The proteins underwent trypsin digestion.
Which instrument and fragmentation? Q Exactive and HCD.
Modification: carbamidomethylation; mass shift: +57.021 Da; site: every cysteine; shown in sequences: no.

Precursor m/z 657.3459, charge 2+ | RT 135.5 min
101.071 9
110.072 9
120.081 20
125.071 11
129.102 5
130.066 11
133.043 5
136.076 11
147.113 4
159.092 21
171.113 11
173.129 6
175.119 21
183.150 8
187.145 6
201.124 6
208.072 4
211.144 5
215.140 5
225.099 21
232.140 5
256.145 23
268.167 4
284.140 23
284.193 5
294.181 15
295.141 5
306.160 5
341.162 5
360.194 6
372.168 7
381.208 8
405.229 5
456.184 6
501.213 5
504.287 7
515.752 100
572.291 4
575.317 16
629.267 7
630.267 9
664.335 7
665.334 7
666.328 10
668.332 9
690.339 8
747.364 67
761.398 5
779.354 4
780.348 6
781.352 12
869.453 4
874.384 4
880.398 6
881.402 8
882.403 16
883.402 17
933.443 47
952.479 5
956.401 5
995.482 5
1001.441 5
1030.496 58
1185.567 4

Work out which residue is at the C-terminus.
Arginine, R.

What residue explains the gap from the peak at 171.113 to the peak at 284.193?
The match is leucine or isoleucine (L/I): gap 113.080, residue mass 113.084.

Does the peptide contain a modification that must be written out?
No reportable modification.

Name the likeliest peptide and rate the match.
1. LGLPWGDATVER, probability 99%

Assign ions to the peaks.
y1 at 175.119, y5 at 575.317, y6 at 690.339, y7 at 747.364, y8 at 933.443, y9 at 1030.496, y9²⁺ at 515.752, y10²⁺ at 572.291, b2 at 171.113, b3 at 284.193, int TV-CO at 173.129, int LP-CO at 183.150, int TV at 201.124, int LP at 211.144, int PW-CO at 256.145, int GLP at 268.167, int PW at 284.140, int PWG at 341.162, immonium W at 159.092
Looks chimeric with: SHFEQWGTLTDCVVMR (3+, m/z 655.97): b2 at 225.099, y2 at 306.160, b3 at 372.168, y3 at 405.229, b4 at 501.213, b5 at 629.267, y6 at 779.354, y7 at 880.398